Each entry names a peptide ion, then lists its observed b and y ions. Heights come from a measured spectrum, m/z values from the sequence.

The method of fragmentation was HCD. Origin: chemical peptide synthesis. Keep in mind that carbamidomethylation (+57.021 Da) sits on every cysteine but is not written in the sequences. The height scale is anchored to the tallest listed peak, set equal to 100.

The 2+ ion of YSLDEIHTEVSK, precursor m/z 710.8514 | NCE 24
147.113	31% y1
234.145	59% y2
251.103	31% b2
333.213	16% y3
462.256	14% y4
479.214	30% b4
529.262	27% y9^2+
563.304	40% y5
585.804	79% y10^2+
629.320	100% y11^2+
637.799	14% b11^2+
700.362	75% y6
813.446	45% y7
942.489	44% y8
1057.516	49% y9
1170.600	20% y10
1187.558	32% b10

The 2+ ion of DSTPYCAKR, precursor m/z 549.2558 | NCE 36
175.119	17% y1
203.066	9% b2
349.176	2% y5^2+
374.251	7% y3
397.703	53% y6^2+
448.226	3% y7^2+
534.282	30% y4
697.345	31% y5
794.398	100% y6
895.445	6% y7

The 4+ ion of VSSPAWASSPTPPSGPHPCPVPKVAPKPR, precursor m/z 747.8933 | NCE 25
175.119	1% y1
284.682	1% y5^2+
334.216	1% y6^2+
442.230	6% b5
446.790	8% y8^2+
497.319	4% y4
546.308	1% y15^3+
568.357	5% y5
575.319	2% y16^3+
607.670	2% y17^3+
628.309	8% b6
640.021	100% y18^3+
667.425	4% y6
673.392	8% y12^2+
673.703	6% y19^3+
699.346	7% b7
706.054	49% y20^3+
735.065	26% y21^3+
764.076	25% y22^3+
786.378	1% b8
787.755	24% y23^3+
790.448	3% y14^2+
818.959	3% y15^2+
849.781	14% y24^3+
862.475	3% y16^2+
892.573	8% y8
905.811	5% y26^3+
906.467	4% b27^3+
911.001	14% y17^2+
934.822	1% y27^3+
959.528	47% y18^2+
1010.051	8% y19^2+
1058.578	14% y20^2+
1071.510	1% b11
1102.094	3% y21^2+
1145.610	5% y22^2+
1181.128	2% y23^2+

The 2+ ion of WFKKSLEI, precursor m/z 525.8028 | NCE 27
132.102	48% y1
261.145	12% y2
334.155	22% b2
359.229	6% y6^2+
432.763	12% y7^2+
460.255	46% b7^2+
589.356	21% y5
677.377	5% b5
717.451	100% y6
790.461	16% b6
864.519	55% y7
919.504	20% b7

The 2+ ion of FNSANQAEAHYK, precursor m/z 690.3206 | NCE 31
147.113	17% y1
262.119	86% b2
310.176	38% y2
349.151	35% b3
420.188	5% b4
423.709	1% y7^2+
447.235	43% y3
480.730	12% y8^2+
516.249	7% y9^2+
518.272	46% y4
534.231	8% b5
559.765	23% y10^2+
616.786	20% y11^2+
647.315	38% y5
662.289	5% b6
718.352	83% y6
733.326	2% b7
846.410	37% y7
933.406	1% b9
960.453	100% y8
1031.490	52% y9
1070.465	9% b10
1118.522	90% y10
1232.565	9% y11
1233.528	8% b11

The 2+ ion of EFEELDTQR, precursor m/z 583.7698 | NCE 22
175.119	9% y1
277.118	20% b2
303.178	10% y2
316.672	2% y5^2+
381.193	3% y6^2+
404.225	29% y3
406.161	9% b3
445.714	10% y7^2+
519.249	100% y8^2+
519.252	100% y4
535.203	6% b4
632.336	58% y5
648.288	3% b5
761.379	36% y6
763.314	1% b6
864.362	1% b7
890.421	30% y7
992.421	1% b8
1037.490	1% y8

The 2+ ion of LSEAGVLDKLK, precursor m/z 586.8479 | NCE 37
147.113	25% y1
201.123	50% b2
260.197	24% y2
330.166	14% b3
386.750	3% y7^2+
388.292	52% y3
401.203	4% b4
422.269	14% y8^2+
457.253	2% b9^2+
458.225	3% b5
486.790	5% y9^2+
503.319	44% y4
530.306	20% y10^2+
557.293	4% b6
616.403	77% y5
715.471	23% y6
772.493	100% y7
843.530	90% y8
913.499	13% b9
972.572	43% y9
1026.583	3% b10
1059.604	57% y10

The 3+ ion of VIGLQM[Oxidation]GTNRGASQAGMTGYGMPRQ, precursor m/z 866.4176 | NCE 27
147.076	40% y1
213.160	33% b2
270.181	43% b3
383.265	8% b4
400.230	24% y3
531.271	8% y4
588.292	27% y5
715.364	14% b14^2+
751.356	20% y6
779.394	24% b16^2+
808.377	59% y7
909.425	48% y8
970.447	39% y19^2+
1040.465	18% y9
1043.964	52% y20^2+
1097.487	56% y10
1107.994	64% y21^2+
1164.536	11% y22^2+
1168.524	24% y11
1193.047	100% y23^2+